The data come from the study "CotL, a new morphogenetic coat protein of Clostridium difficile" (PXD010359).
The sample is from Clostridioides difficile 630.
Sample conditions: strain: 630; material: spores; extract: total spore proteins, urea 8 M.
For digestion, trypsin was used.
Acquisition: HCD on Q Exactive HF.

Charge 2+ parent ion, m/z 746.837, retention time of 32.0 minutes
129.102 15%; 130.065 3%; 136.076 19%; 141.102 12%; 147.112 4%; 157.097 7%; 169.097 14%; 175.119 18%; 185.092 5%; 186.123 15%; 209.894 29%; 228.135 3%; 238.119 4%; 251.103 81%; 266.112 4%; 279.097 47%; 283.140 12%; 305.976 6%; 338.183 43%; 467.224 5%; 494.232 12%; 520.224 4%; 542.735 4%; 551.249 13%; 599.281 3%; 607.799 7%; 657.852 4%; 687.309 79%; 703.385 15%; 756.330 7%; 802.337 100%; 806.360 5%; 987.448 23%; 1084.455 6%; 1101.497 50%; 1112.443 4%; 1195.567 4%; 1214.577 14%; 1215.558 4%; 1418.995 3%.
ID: DYINK(+58.01)NGYEYR, 75%; alternatively something unlisted, 25%
Explained peaks: 175.119: y1+, 338.183: y2+, 467.224: y3+, 687.309: y5+, 987.448: y7+, 494.232: y7++, 1101.497: y8+, 551.249: y8++, 1214.577: y9+, 607.799: y9++, 279.097: b2+, 806.360: b6+, 1084.455: y8-NH3+, 542.735: y8-NH3++, 599.281: y9-NH3++, 251.103: a2+, 228.135: int(IN), 136.076: immonium Y